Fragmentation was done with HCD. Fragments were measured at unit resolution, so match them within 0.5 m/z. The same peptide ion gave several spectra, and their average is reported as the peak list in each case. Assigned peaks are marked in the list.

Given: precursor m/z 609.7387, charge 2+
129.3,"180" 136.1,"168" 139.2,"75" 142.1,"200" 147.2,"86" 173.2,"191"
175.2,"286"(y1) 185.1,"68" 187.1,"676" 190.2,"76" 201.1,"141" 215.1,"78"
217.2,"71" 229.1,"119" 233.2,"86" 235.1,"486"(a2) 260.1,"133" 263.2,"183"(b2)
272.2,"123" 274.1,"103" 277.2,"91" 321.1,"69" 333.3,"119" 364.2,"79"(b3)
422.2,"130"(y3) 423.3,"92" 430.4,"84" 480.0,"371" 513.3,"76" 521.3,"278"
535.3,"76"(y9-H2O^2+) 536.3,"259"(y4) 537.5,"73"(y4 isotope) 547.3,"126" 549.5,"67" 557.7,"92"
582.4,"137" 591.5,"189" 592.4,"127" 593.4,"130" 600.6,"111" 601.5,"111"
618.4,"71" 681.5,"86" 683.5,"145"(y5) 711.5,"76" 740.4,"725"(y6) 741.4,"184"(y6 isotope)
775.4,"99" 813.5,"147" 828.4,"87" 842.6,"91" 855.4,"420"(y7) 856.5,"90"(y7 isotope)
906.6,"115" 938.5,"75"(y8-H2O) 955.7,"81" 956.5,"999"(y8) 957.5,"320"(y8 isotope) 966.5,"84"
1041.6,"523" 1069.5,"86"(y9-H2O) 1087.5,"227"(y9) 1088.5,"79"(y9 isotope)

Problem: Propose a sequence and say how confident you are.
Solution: MMTDGFNSC[Carbamidomethyl]R
Reliability: secure, 99%

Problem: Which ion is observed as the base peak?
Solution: The peak at m/z 956.5 comes from y8, that is, the last 8 residues (TDGFNSCR), charge 1+.